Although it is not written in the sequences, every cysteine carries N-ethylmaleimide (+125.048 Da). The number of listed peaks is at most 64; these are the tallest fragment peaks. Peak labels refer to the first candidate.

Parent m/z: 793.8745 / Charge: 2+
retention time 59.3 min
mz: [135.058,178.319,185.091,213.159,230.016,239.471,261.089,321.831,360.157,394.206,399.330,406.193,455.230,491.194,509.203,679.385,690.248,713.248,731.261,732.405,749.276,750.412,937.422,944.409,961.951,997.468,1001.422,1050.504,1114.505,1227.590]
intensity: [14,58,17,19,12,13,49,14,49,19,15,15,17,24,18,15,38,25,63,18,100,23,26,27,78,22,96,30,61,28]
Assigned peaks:
y8: 944.409
y9 +G: 1001.422
y10 +L: 1114.505
y11 +I: 1227.590
b2 +EM: 261.089
b3 +V: 360.157
y9-CH4SO: 937.422
y10-CH4SO: 1050.504
b4-H2O: 455.230
Putative IDs: {"EMVILGTEYAGEM[+15.9949]K": "good"}
Molecular formula: C68H111N15O24S2; Monoisotopic mass: 1585.7368 Da; Precursor error: -1.5 ppm; Explained intensity: 38%; Cleavages seen: 5 of 13; Observed mass: 1585.734 Da

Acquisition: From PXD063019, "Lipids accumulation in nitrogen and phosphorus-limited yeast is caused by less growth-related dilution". The study covers Yarrowia lipolytica and Rhodotorula toruloides. Recorded for this sample: strain: IFO0880; material: cells; method: label-free data-dependent acquisition, Orbitrap Fusion Lumos. Cleaved with trypsin. The fragmentation method was HCD.